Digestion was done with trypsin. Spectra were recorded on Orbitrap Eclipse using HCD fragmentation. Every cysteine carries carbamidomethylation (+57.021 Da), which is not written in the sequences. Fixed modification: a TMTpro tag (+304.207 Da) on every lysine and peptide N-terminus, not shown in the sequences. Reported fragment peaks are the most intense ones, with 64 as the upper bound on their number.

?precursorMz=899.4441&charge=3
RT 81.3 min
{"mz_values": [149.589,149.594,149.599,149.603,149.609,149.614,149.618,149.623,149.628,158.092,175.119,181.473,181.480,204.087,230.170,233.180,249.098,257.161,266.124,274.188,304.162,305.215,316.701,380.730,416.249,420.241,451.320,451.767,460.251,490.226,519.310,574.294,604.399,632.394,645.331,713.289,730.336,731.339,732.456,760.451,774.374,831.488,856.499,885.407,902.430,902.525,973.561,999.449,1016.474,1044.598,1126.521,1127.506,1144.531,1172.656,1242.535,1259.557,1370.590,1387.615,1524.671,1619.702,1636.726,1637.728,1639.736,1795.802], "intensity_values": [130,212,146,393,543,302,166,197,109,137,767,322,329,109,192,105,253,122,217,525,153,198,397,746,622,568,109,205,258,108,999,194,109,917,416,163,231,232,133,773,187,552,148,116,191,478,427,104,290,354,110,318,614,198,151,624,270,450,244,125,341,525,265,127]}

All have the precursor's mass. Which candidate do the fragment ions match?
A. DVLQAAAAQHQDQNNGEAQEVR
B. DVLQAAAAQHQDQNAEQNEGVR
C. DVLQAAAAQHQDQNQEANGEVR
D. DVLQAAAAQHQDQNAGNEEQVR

C. For the b and y ions, the match counts are 17 for A, 19 for B, 21 for C and 18 for D.

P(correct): 0.99
Peak identities: 158.092 [y1-NH3] | 175.119 [y1] | 257.161 [y2-NH3] | 266.124 [QH internal] | 274.188 [y2] | 305.215 [intact tag] | 420.241 [b1] | 460.251 [y4] | 519.310 [b2] | 574.294 [y5] | 604.399 [a3] | 632.394 [b3] | 645.331 [y6] | 732.456 [a4] | 760.451 [b4] | 774.374 [y7] | 831.488 [b5] | 885.407 [y8-NH3] | 902.430 [y8] | 902.525 [b6] | 973.561 [b7] | 999.449 [y9-NH3] | 1016.474 [y9] | 1044.598 [b8] | 1126.521 [y10-H2O] | 1127.506 [y10-NH3] | 1144.531 [y10] | 1172.656 [b9] | 1242.535 [y11-NH3] | 1259.557 [y11] | 1370.590 [y12-NH3] | 1387.615 [y12] | 1524.671 [y13]